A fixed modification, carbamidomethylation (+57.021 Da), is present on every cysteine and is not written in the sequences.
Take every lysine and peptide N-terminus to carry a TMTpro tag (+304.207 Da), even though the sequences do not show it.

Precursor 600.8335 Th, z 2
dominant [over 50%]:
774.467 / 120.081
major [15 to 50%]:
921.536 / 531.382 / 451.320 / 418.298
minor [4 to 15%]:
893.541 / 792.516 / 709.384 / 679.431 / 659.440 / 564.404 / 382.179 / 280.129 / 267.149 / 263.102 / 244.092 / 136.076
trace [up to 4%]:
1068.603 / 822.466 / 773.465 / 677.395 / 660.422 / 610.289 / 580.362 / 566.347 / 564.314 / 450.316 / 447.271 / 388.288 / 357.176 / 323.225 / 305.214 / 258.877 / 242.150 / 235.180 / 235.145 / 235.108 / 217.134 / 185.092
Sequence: LLQDFFN
Est. probability: 98%
Modified residues: only the fixed ones; Calculated mass: 1199.6511 Da; Bond coverage: 6 of 6; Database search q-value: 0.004; Neutral mass: 1199.652 Da; Peptide ends: one end was not made by the enzyme
Assigned peaks:
- y2, 280.129
- b1, 418.298
- b2, 531.382
- b3, 659.440
- b4, 774.467
- b5, 921.536
- b6, 1068.603
- y2-17, 263.102
- a5, 893.541
- int LQ, 242.150
- int QD, 244.092
- int LQD, 357.176
- imm. F, 120.081
- tag ion, 305.214

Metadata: Sample from Mus musculus. Experimental condition: extract: streptavidin-enriched biotinylated proteins; fraction: fraction 9. Protease: trypsin. The data were collected using HCD fragmentation.